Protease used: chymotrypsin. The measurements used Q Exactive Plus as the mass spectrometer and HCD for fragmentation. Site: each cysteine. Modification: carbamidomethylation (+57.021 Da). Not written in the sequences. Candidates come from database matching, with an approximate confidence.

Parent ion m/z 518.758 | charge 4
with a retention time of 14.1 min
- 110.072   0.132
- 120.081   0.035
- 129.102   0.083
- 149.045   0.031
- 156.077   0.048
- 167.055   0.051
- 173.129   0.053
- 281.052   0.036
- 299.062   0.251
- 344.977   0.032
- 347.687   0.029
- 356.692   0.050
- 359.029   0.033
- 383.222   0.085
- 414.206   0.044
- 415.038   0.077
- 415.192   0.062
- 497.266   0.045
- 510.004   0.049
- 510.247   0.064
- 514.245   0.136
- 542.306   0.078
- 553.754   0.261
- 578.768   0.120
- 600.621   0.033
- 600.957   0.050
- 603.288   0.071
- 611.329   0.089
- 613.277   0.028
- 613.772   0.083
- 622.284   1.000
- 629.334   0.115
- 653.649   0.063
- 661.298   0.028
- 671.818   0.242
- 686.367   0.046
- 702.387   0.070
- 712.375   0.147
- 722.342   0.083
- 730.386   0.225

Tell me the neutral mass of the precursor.
The m/z less the proton mass (1.00728), all multiplied by 4, is 2071.003 Da.

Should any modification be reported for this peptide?
No.

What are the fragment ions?
156.077 → y1 +H
414.206 → y6(2+)
514.245 → y8(2+) +AE
578.768 → y9(2+) +E
622.284 → y10(2+) +S
415.192 → y10(3+)
671.818 → y11(2+) +V
722.342 → y12(2+) +T
653.649 → y18(3+)
542.306 → b6
629.334 → b7 +S
730.386 → b8 +T
613.277 → y10-18(2+)
613.772 → y10-17(2+)
611.329 → b7-18
712.375 → b8-18
356.692 → b8-18(2+)
702.387 → a8
110.072 → immonium H

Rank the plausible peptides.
{"LARGSGSTVSEAECRRAQH": "99%"}